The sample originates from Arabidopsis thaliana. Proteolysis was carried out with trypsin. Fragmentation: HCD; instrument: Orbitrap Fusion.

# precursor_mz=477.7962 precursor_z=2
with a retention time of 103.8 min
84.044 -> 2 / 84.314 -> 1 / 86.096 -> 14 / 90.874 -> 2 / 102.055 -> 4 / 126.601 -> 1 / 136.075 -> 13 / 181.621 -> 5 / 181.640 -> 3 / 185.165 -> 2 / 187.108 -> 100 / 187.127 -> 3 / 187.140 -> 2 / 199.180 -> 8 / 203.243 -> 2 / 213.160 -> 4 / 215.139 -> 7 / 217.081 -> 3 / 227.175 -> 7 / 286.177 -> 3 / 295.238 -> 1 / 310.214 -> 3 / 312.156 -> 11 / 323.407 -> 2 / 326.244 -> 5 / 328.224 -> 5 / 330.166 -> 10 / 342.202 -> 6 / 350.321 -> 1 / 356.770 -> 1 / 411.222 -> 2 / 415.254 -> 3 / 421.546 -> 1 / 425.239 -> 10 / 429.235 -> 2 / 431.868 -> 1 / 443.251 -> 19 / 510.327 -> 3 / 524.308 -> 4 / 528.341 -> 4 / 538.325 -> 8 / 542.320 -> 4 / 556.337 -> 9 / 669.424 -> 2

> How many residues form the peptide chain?
A total of 9 residues.

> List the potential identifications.
1. LLDTILVPA 99%

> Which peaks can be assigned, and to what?
imm. L/I at 86.10; internal LV-CO at 185.17; y2 at 187.11; a2 at 199.18; internal LV at 213.16; internal TI at 215.14; internal DT at 217.08; b2 at 227.18; y3 at 286.18; internal LVP at 310.21; internal LDT-H2O at 312.16; internal ILV at 326.24; internal TIL at 328.22; internal LDT at 330.17; b3 at 342.20; a4 at 415.25; b4-H2O at 425.24; b4 at 443.25; a5 at 528.34; b5-H2O at 538.33; b5 at 556.34; b6 at 669.42

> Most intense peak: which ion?
Peak m/z 187.108 -> y2: the last 2 residues (PA), charge 1+.

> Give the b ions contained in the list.
b2, b3, b4, b5 and b6.